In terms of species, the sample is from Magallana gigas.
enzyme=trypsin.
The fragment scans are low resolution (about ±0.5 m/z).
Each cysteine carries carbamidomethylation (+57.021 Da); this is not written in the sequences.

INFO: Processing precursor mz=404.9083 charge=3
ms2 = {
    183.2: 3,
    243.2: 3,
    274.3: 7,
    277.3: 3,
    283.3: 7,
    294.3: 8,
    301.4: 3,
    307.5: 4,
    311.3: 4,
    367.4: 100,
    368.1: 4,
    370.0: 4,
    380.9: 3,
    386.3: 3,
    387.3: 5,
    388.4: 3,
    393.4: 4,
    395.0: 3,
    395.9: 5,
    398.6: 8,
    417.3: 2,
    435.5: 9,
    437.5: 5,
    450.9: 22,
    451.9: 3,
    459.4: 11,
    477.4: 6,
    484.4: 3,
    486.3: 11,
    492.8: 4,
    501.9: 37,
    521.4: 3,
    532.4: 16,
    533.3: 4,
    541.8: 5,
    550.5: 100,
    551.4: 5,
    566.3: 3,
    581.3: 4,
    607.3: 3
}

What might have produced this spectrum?
LPELFPVNKR
Match probability: 0.95

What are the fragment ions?
183.2 (a2+); 367.4 (y9+++); 398.6 (b7++); 417.3 (y3+); 501.9 (y8++); 550.5 (y9++)

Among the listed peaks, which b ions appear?
b7.

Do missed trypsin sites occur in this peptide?
1 found, after K9.

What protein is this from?
Basic leucine zipper and W2 domain-containing protein 1 (CGI_10010003, K1PY73), residues 202 to 211 (shared; other genes: 2).